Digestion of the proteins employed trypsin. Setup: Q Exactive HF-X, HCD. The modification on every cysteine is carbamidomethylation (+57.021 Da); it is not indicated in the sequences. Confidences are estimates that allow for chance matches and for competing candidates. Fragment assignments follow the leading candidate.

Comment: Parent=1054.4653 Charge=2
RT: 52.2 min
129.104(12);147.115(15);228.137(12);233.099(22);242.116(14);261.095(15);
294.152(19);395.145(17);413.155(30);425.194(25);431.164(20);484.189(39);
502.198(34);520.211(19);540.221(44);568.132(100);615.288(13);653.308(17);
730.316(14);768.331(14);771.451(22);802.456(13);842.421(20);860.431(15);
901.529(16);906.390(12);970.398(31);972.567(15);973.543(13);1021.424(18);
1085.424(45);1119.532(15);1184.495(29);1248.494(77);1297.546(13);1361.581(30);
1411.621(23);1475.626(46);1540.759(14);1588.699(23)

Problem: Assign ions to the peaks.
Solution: 129.10: y1-H2O, 147.12: y1, 228.14: int(LN), 233.10: a2, 261.10: b2, 294.15: y2, 425.19: y3, 431.16: b4-H2O, 502.20: b5-H2O, 520.21: b5, 540.22: y4, 615.29: b6-H2O, 653.31: y5, 730.32: b7-NH3, 768.33: y6, 842.42: b8-H2O, 860.43: b8, 970.40: y8, 1021.42: y9-CH4SO, 1085.42: y9, 1184.50: y10-CH4SO, 1248.49: y10, 1361.58: y11, 1411.62: y12-CH4SO, 1475.63: y12, 1588.70: y13

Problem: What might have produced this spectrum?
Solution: EMSTALNLYDSDDIDMM(ox)K, 90%; else EMSTALNLYDSDDIDM(ox)MK, 5%
The site of the modification is ambiguous.

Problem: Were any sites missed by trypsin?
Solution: Zero.

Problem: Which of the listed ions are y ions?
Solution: y1, y2, y3, y4, y5, y6, y8, y9, y10, y11, y12 and y13.

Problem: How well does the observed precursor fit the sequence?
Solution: The expected m/z is 1054.4471, making the error +17.3 ppm.

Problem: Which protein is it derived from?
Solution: Peptide ABC transporter substrate-binding protein (MX635_07645, A0AAW8R9B1, Carnobacterium divergens), residues 263 to 280 (not unique: other genes encoding it, 1).